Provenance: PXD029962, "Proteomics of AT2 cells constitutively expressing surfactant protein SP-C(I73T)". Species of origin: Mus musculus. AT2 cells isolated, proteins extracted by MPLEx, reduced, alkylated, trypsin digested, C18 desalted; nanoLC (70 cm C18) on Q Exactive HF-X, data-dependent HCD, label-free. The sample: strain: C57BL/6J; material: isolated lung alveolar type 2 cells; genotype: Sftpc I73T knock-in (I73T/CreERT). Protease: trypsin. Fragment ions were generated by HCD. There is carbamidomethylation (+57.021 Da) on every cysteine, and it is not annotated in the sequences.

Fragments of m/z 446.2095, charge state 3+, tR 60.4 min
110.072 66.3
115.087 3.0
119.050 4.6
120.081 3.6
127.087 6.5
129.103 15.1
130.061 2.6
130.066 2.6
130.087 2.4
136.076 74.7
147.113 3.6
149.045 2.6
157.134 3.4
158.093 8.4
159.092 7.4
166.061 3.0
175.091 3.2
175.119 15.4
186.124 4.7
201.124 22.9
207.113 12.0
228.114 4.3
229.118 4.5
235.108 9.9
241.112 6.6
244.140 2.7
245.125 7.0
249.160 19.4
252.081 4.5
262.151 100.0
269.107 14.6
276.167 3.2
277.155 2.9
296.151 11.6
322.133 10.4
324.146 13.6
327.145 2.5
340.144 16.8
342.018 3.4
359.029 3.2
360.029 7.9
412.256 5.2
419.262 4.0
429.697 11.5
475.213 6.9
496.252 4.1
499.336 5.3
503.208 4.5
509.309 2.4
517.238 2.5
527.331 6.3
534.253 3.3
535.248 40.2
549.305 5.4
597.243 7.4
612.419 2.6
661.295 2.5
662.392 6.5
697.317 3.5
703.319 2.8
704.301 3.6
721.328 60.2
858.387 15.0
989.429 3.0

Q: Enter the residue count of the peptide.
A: Its length is 11 residues.

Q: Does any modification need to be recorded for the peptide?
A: No, none to report.

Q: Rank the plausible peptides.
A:
#1 IYAMHWGTDSR (99%)

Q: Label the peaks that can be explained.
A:
110.072 → imm. H
136.076 → imm. Y
158.093 → y1-NH3
159.092 → imm. W
175.119 → y1
207.113 → int. YA-CO
235.108 → int. YA
241.112 → int. MH-CO
244.140 → y2-H2O
245.125 → y2-NH3
249.160 → a2
262.151 → y2
269.107 → int. MH
277.155 → b2
296.151 → int. HW-CO
324.146 → int. HW
340.144 → int. AMH
429.697 → y7 2+
503.208 → int. YAMH
517.238 → y5-H2O
535.248 → y5
703.319 → y6-H2O
704.301 → y6-NH3
721.328 → y6
858.387 → y7
989.429 → y8